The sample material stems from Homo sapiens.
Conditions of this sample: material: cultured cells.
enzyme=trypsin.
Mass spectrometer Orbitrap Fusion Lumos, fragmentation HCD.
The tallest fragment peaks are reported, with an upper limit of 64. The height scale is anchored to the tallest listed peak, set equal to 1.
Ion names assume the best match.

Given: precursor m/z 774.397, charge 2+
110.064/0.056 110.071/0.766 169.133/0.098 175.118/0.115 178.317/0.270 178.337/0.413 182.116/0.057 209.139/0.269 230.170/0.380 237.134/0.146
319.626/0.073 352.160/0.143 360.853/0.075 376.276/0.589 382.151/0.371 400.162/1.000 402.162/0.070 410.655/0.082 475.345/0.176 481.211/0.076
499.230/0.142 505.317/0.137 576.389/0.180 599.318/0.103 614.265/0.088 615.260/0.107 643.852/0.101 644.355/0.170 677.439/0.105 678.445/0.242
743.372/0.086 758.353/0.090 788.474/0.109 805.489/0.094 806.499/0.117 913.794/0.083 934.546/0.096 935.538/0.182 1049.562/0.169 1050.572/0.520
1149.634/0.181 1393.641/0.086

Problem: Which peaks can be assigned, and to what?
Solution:
| m/z | ion |
|---|---|
| 376.276 | y1 +K(+229.16) |
| 475.345 | y2 +V |
| 576.389 | y3 +T |
| 677.439 | y4 +T |
| 805.489 | y5 +Q |
| 934.546 | y6 +E |
| 1049.562 | y7 +D |
| 400.162 | b3 +DFH |
| 499.230 | b4 +V |
| 614.265 | b5 +D |
| 788.474 | y5-NH3 |
| 382.151 | b3-H2O |
| 481.211 | b4-H2O |
| 209.139 | int(HV-CO) |
| 237.134 | int(HV) |
| 352.160 | int(HVD) |
| 110.071 | immonium H |
| 230.170 | tag ion |

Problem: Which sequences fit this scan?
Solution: DFHVDEQTTVK(+229.16)
Probability: 99%